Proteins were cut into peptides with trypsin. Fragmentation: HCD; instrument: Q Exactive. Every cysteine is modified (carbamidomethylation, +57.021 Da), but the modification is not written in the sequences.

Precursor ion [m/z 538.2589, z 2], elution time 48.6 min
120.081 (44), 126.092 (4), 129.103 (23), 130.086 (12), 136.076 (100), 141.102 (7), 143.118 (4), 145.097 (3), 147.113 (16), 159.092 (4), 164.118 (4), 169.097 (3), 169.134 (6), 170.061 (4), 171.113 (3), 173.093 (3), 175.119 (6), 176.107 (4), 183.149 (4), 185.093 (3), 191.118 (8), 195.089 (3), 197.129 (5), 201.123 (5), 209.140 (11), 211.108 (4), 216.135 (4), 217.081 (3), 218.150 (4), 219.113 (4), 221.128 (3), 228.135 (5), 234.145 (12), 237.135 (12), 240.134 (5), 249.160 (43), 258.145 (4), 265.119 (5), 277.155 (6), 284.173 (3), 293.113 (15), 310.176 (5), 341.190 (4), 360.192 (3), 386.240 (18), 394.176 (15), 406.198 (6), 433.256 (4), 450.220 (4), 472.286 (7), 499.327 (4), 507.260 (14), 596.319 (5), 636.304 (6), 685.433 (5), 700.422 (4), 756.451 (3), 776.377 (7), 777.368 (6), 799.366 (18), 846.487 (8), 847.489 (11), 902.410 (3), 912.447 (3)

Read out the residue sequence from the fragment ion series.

The neutral mass calculated from the precursor m/z 538.2589 and charge 2+ is 1074.503 Da.

Take water plus a proton (19.018) as the start and read the y series from the C-terminus:
y1 147.113: +128.095 = K
y2 234.145: +87.032 = S
y3 394.176: +160.031 = C(+57.02)
y4 507.260: +113.084 = L/I
y5 636.304: +129.044 = E
y6 799.366: +163.062 = Y
y7 912.447: +113.081 = L/I
From the last y ion up to MH+: 163.06 = Y

The spectrum is assigned to YIYELCSK, calculated mass 1074.506 Da. The ladders do not distinguish L from I.

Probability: 0.99
Matched peaks: 129.10 -> y1-18 | 130.09 -> y1-17 | 136.08 -> imm. Y | 147.11 -> y1 | 216.14 -> y2-18 | 234.15 -> y2 | 249.16 -> a2 | 265.12 -> internal YE-28 | 277.16 -> b2 | 293.11 -> internal YE | 394.18 -> y3 | 406.20 -> internal IYE | 507.26 -> y4 | 636.30 -> y5 | 799.37 -> y6 | 912.45 -> y7